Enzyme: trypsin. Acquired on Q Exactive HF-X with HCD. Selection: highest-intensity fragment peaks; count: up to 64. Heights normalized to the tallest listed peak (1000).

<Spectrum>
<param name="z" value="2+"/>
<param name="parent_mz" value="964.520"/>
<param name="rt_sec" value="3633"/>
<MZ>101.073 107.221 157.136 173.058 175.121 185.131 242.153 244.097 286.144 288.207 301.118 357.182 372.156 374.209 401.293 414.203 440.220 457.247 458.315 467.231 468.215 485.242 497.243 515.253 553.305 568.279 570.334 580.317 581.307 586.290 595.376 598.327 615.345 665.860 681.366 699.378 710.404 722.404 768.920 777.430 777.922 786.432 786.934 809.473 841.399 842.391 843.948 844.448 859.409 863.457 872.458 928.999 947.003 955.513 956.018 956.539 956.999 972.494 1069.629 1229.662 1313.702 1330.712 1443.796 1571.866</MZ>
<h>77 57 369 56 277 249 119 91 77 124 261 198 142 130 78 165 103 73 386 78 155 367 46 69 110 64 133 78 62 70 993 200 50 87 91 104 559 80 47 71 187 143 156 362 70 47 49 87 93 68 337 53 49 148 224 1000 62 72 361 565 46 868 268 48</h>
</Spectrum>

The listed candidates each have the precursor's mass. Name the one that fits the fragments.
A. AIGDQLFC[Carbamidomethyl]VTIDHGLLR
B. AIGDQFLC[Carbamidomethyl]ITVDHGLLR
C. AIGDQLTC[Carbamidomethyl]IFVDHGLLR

Option C, AIGDQLTC[Carbamidomethyl]IFVDHGLLR. Compare the matched b and y ions: 20 for A, 18 for B and 27 for C.

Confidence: near certain, 99%
Ion assignments: 101.073 (Q immonium) | 157.136 (a2+) | 173.058 (internal-GD) | 175.121 (y1+) | 185.131 (b2+) | 242.153 (b3+) | 244.097 (internal-DQ) | 286.144 (internal-IGD) | 288.207 (y2+) | 301.118 (internal-GDQ) | 357.182 (b4+) | 401.293 (y3+) | 414.203 (internal-IGDQ) | 457.247 (a5+) | 458.315 (y4+) | 467.231 (b5-H2O+) | 468.215 (b5-NH3+) | 485.242 (b5+) | 570.334 (a6+) | 580.317 (b6-H2O+) | 581.307 (b6-NH3+) | 595.376 (y5+) | 598.327 (b6+) | 665.860 (y11++) | 681.366 (b7-H2O+) | 699.378 (b7+) | 710.404 (y6+) | 722.404 (y12++) | 777.430 (y13-H2O++) | 777.922 (y13-NH3++) | 786.432 (y13++) | 786.934 (y13++ 13C) | 809.473 (y7+) | 841.399 (b8-H2O+) | 843.948 (y14++) | 844.448 (y14++ 13C) | 859.409 (b8+) | 863.457 (y15-H2O++) | 872.458 (y15++) | 928.999 (y16++) | 955.513 (prec-H2O++) | 956.018 (prec-H2O++ 13C) | 956.539 (y8+) | 972.494 (b9+) | 1069.629 (y9+) | 1229.662 (y10+) | 1330.712 (y11+) | 1443.796 (y12+) | 1571.866 (y13+)